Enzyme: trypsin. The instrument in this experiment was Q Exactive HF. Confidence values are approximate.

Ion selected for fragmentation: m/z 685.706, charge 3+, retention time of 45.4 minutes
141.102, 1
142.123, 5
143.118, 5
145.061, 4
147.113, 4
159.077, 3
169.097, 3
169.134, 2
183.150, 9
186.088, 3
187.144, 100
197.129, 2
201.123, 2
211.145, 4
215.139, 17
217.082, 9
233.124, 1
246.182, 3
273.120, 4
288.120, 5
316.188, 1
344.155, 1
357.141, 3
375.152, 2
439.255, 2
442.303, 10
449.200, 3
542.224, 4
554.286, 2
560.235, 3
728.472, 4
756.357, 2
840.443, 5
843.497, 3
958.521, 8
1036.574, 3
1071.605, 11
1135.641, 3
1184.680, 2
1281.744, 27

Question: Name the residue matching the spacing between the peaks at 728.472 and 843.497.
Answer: Here the gap is 115.025, a match for aspartate (D) with its residue mass of 115.027.

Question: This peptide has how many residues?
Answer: 20 residues.

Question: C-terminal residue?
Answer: Lysine, i.e. K.

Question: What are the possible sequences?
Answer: TITDASGQPILDDTGKPVVK
Estimated confidence: 99%

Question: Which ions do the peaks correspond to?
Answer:
145.061,internal-SG
147.113,y1
159.077,internal-AS
183.150,internal-PI-CO
186.088,internal-GQ
187.144,a2
197.129,b2-H2O
211.145,internal-PI
215.139,b2
217.082,internal-TD
246.182,y2
273.120,internal-SGQ
288.120,internal-TDA
316.188,b3
344.155,internal-ASGQ
375.152,internal-TDAS
439.255,internal-PILD
442.303,y4
554.286,internal-PILDD
728.472,y7
756.357,b8-H2O
843.497,y8
958.521,y9
1071.605,y10
1184.680,y11
1281.744,y12

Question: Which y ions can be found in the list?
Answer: y1, y2, y4, y7, y8, y9, y10, y11 and y12.